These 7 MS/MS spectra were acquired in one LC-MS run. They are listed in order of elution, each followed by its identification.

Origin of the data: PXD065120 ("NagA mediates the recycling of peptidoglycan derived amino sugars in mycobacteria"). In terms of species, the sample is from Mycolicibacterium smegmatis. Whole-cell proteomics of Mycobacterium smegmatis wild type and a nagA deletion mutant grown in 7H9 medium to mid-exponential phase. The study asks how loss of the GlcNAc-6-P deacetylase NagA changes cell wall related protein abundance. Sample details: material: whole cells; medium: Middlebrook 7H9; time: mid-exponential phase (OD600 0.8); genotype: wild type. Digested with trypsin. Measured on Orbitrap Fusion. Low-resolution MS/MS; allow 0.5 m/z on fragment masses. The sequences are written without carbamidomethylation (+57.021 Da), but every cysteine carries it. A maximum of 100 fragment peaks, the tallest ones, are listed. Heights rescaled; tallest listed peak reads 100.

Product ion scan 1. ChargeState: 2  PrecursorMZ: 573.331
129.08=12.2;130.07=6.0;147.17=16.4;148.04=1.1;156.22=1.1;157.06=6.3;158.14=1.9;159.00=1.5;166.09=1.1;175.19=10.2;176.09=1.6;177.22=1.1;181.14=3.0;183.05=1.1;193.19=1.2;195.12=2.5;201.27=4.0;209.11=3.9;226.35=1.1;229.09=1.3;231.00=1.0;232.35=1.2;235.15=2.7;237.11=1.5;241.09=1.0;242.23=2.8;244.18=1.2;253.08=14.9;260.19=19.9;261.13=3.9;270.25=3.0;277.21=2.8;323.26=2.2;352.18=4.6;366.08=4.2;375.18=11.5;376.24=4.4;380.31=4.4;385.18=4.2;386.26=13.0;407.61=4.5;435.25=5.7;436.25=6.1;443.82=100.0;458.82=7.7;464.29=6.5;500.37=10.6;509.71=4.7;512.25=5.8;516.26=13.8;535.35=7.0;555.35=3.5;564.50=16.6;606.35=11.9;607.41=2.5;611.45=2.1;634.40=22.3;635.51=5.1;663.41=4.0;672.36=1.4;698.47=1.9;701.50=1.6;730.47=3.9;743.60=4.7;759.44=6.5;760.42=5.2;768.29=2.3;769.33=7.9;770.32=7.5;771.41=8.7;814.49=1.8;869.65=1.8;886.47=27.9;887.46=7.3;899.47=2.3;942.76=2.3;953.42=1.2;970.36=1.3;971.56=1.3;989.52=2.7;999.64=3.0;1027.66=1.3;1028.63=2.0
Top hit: RHAVAVHDIK
Assignment confidence: confident
Elemental formula: C50H84N18O13 | Stretches of unproven order: H2-V4
Assignments: [(443.82, "b8++"), (886.47, "b8"), (634.40, "b6"), (260.19, "y2"), (564.50, "precursor-H2O++"), (147.17, "y1"), (386.26, "b7++"), (129.08, "a1 or y1-H2O"), (606.35, "a6"), (375.18, "y3"), (500.37, "b9++"), (771.41, "b7"), (887.46, "b8 M+1"), (535.35, "b5"), (464.29, "b4"), (436.25, "a4"), (512.25, "y4"), (635.51, "b6 M+1"), (999.64, "b9"), (242.23, "y2-H2O"), (277.21, "b2-NH3"), (989.52, "y9"), (611.45, "y5")]

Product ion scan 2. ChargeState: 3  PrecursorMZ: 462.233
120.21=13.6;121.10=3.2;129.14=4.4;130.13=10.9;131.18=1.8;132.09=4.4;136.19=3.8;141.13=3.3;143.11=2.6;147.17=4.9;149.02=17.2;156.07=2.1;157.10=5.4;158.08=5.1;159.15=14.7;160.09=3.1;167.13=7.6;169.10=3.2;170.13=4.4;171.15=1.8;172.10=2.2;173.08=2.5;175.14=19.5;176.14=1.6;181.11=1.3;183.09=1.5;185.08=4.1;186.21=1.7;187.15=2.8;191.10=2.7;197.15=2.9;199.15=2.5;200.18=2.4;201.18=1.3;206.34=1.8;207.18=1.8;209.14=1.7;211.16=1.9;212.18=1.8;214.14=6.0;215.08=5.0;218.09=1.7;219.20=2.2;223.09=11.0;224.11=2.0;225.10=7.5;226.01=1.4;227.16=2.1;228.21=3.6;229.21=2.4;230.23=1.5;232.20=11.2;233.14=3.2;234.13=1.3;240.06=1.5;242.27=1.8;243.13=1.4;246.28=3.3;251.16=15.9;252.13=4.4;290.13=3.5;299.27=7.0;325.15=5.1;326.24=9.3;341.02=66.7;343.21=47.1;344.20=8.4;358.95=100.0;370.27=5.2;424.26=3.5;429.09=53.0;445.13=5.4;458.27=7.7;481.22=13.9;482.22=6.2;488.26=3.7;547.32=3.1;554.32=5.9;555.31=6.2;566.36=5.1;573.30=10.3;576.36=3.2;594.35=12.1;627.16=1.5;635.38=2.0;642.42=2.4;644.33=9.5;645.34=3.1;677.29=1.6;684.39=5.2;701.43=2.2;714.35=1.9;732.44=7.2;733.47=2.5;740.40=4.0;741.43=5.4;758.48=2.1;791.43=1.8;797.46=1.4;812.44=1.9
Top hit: HLTELFADDPAR
Assignment confidence: confident
Elemental formula: C61H93N17O20 | Protein: Glucose-6-phosphate isomerase (pgi, A0R3N9) | Residues: 25-36 | Stretches of unproven order: H1-L2, T3-E4, P10-A11
Assignments: [(343.21, "y3"), (175.14, "y1"), (251.16, "b2"), (481.22, "b4"), (120.21, "F immonium"), (594.35, "b5"), (223.09, "a2"), (573.30, "y5"), (644.33, "y6"), (326.24, "y3-NH3"), (458.27, "y4"), (555.31, "y5-H2O"), (741.43, "b6"), (157.10, "y1-H2O"), (228.21, "y2-H2O"), (576.36, "b5-H2O"), (645.34, "y6 M+1"), (791.43, "y7")]

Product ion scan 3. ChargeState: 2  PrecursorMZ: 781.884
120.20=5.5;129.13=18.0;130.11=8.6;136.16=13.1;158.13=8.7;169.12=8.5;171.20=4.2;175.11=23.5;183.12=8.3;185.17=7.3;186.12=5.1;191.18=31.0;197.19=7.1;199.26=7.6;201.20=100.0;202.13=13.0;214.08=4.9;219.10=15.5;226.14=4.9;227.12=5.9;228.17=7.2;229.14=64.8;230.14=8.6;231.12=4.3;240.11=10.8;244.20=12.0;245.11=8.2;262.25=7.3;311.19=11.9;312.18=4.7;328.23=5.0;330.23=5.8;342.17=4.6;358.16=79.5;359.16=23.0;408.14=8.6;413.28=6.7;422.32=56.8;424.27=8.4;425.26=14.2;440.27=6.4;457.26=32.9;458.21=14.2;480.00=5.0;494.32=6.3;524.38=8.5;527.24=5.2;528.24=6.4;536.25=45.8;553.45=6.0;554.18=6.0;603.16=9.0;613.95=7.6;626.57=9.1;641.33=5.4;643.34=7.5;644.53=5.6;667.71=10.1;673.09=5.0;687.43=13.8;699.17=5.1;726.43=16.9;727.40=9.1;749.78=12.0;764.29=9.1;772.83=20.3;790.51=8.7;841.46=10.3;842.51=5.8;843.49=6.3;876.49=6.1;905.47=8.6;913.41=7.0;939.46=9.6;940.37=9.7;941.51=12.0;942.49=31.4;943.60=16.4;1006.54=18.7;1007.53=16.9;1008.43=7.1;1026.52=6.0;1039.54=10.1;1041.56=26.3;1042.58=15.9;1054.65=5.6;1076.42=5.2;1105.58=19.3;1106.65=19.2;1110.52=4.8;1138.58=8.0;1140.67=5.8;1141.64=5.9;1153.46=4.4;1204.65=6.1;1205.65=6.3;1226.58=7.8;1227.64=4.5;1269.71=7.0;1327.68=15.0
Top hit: AFTGDIDRYVYSR
Assignment confidence: confident
Elemental formula: C70H103N19O22 | Protein: O-succinylhomoserine sulfhydrylase (metZ, I7FEA6) | Residues: 58-70 | Stretches of unproven order: A1-F2, T3-D5
Assignments: [(201.20, "b2-H2O"), (422.32, "y6++"), (536.25, "y8++"), (191.18, "a2"), (175.11, "y1"), (772.83, "precursor-H2O++"), (219.10, "b2"), (1327.68, "y11-NH3"), (425.26, "y3"), (687.43, "y5"), (136.16, "Y immonium"), (244.20, "y2-H2O"), (941.51, "y7-NH3"), (1039.54, "b9"), (158.13, "y1-NH3"), (408.14, "y3-NH3"), (524.38, "y4"), (1138.58, "b10"), (1226.58, "y10-NH3"), (262.25, "y2"), (843.49, "y6"), (876.49, "b8"), (1054.65, "y8-NH3"), (120.20, "F immonium"), (480.00, "y7++"), (673.09, "y11++"), (1227.64, "y10-NH3 M+1")]

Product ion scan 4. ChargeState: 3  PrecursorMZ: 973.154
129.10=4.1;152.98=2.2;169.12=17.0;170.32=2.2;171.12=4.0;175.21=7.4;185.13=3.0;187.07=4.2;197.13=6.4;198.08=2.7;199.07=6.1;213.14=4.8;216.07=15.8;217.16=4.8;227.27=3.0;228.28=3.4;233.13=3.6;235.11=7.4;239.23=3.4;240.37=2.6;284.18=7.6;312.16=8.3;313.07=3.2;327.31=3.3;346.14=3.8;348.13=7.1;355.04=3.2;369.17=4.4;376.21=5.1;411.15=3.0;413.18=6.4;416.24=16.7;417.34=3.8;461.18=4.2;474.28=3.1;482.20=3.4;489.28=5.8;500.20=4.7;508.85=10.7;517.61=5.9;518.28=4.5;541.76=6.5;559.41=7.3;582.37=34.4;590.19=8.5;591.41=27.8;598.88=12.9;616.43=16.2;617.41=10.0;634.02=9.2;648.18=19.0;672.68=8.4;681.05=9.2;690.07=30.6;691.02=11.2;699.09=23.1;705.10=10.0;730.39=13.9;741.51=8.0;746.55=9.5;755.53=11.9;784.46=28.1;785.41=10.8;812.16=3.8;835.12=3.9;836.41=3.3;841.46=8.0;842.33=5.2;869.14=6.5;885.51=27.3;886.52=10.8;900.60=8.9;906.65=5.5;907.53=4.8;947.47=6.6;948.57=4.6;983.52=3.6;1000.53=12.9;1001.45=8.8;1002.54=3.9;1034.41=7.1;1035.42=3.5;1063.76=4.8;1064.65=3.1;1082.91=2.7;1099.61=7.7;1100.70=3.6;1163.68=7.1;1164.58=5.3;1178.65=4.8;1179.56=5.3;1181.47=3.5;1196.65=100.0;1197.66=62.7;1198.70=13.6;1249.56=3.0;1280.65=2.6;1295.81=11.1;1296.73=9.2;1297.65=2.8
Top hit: TNPDAAAHQQQSM[Oxidation]ILVPVDTPGVDIQR
Assignment confidence: confident
Elemental formula: C123H201N37O43S | Stretches of unproven order: T1-N2, P3-Q10, Q11-S12, P21-D24, I25-Q26
Assignments: [(1196.65, "y11"), (1197.66, "y11 M+1"), (690.07, "b13-H2O++"), (784.46, "y7"), (885.51, "y8"), (699.09, "b13++"), (416.24, "y3"), (216.07, "b2"), (1000.53, "y9"), (598.88, "y11++"), (755.53, "b14++"), (1295.81, "y12"), (785.41, "y7 M+1"), (886.52, "y8 M+1"), (705.10, "y13++"), (746.55, "b14-H2O++"), (1296.73, "y12 M+1"), (1001.45, "y9 M+1"), (1099.61, "y10"), (175.21, "y1"), (1034.41, "b10"), (199.07, "b2-NH3"), (1178.65, "y11-H2O"), (835.12, "y15++"), (417.34, "y3 M+1"), (1100.70, "y10 M+1"), (983.52, "y9-NH3"), (1035.42, "b10 M+1"), (482.20, "b5-NH3"), (411.15, "b4-NH3"), (1249.56, "b12")]

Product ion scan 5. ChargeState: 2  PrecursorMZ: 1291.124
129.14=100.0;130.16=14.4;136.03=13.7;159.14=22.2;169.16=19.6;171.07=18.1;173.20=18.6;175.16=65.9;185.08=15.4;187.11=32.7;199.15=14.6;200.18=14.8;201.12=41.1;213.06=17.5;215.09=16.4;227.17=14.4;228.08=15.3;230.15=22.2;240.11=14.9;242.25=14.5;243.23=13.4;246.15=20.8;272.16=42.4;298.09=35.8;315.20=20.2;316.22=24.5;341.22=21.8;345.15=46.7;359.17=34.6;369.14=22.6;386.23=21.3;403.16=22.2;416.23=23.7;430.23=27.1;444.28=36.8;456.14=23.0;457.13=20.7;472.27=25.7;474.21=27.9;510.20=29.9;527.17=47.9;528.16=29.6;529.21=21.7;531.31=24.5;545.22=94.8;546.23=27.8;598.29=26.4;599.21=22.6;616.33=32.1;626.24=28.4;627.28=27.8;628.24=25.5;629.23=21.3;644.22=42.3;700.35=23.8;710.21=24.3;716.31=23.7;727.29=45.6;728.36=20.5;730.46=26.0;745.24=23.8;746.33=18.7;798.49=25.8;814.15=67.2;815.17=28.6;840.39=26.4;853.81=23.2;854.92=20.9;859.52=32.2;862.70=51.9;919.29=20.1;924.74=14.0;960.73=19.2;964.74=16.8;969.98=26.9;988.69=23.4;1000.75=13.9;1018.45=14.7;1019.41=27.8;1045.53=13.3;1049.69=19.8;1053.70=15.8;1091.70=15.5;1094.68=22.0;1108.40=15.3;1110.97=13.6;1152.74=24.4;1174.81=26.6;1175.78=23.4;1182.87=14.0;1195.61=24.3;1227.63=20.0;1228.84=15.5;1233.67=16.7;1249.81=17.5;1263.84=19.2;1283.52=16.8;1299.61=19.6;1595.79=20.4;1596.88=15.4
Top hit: AENDDVTLKPAEFYEENNITLR
Assignment confidence: confident
Elemental formula: C112H173N29O41 | Protein: FAD-dependent pyridine nucleotide-disulfide oxidoreductase (MSMEI_1381, I7G5J6) | Residues: 58-79 | Stretches of unproven order: A1-E2, P10-E12, F13-E15, N18-L21
Assignments: [(545.22, "b5"), (175.16, "y1"), (862.70, "y14++"), (527.17, "b5-H2O"), (727.29, "b7-H2O"), (644.22, "b6"), (201.12, "b2"), (298.09, "b3-NH3"), (859.52, "y7"), (616.33, "y5"), (626.24, "b6-H2O"), (546.23, "b5 M+1"), (430.23, "b4"), (840.39, "b8-H2O"), (730.46, "y6"), (798.49, "y13++"), (745.24, "b7"), (1595.79, "y13"), (315.20, "b3"), (173.20, "a2"), (1283.52, "b12"), (1596.88, "y13 M+1"), (136.03, "Y immonium")]

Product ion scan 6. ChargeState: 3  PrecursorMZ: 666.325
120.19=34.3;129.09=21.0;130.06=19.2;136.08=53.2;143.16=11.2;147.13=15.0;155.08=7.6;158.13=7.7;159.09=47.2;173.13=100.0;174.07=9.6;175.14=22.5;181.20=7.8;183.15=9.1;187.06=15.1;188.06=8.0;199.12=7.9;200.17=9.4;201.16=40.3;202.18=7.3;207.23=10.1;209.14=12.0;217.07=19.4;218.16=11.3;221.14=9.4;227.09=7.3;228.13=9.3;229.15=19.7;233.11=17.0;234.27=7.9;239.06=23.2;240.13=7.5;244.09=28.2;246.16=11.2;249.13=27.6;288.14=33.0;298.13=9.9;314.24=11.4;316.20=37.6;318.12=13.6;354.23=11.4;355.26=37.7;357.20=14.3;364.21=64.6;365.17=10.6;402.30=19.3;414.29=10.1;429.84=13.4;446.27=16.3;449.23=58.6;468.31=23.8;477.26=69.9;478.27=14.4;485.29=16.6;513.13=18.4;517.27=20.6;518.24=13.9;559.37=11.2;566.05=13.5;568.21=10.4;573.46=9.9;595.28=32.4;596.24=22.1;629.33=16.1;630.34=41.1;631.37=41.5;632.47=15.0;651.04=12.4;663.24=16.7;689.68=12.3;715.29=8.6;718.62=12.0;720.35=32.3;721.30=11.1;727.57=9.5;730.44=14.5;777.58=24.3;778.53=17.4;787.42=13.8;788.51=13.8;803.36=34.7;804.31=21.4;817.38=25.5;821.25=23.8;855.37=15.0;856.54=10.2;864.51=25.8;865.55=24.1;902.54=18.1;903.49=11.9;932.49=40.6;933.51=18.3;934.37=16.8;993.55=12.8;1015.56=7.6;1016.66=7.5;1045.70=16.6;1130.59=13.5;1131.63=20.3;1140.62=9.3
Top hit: [Gln->pyro-Glu]-QHDIWGTMLDSVYLHAK
Assignment confidence: confident
Elemental formula: C91H133N23O26S | Protein: Trehalase (MSMEG_4535, A0R0W9) | Residues: 406-422 | Stretches of unproven order: Q1-H2, T7-L9, D10-S11
Assignments: [(477.26, "b4"), (364.21, "b3"), (449.23, "a4"), (136.08, "Y immonium"), (159.09, "W immonium"), (631.37, "y5"), (932.49, "y8"), (201.16, "y2-NH3"), (355.26, "y3"), (316.20, "y5++"), (803.36, "b7-H2O"), (720.35, "b6"), (249.13, "b2"), (817.38, "y7 or y14++"), (468.31, "y4"), (129.09, "y1-H2O"), (933.51, "y8 M+1"), (663.24, "b5"), (147.13, "y1"), (632.47, "y5 M+1"), (730.44, "y6"), (478.27, "b4 M+1"), (218.16, "y2"), (721.30, "b6 M+1"), (365.17, "b3 M+1"), (221.14, "a2"), (200.17, "y2-H2O")]

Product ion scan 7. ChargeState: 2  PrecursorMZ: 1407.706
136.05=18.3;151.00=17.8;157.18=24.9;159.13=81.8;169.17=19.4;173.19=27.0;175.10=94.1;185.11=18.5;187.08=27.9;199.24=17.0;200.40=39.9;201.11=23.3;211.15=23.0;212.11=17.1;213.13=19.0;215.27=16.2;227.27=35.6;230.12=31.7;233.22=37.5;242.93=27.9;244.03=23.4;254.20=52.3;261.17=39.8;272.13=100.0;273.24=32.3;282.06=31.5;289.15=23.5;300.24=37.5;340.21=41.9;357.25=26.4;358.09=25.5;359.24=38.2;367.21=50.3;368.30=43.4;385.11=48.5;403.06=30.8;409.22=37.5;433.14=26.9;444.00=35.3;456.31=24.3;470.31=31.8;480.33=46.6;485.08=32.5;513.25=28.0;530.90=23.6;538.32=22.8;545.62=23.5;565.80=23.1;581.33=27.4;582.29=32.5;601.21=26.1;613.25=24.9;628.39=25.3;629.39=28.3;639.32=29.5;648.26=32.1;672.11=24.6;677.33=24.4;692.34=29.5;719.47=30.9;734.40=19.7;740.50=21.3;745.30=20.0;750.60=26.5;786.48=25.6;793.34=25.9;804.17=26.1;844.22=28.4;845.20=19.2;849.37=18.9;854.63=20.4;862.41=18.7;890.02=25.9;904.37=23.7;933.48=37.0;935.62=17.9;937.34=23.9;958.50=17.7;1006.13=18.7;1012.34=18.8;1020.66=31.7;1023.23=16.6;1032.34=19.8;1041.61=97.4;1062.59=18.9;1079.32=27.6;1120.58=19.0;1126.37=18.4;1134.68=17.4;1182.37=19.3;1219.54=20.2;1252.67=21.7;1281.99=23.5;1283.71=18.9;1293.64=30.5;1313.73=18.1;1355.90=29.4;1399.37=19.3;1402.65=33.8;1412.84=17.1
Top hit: STDDYTDLQLLHELEPVVETLIDR
Assignment confidence: probable
Elemental formula: C123H196N30O45 | Protein: Acyl-acyl-carrier protein desaturase DesA1 (des, I7FL78) | Residues: 2-25 | Stretches of unproven order: S1-T2, D3-Y5, T6-H12, L14-E15, P16-L21, I22-D23
Assignments: [(1041.61, "y9"), (175.10, "y1"), (1402.65, "b12"), (582.29, "b5"), (403.06, "y3"), (157.18, "y1-H2O"), (1283.71, "y11"), (136.05, "Y immonium"), (1313.73, "y22++"), (1412.84, "y12")]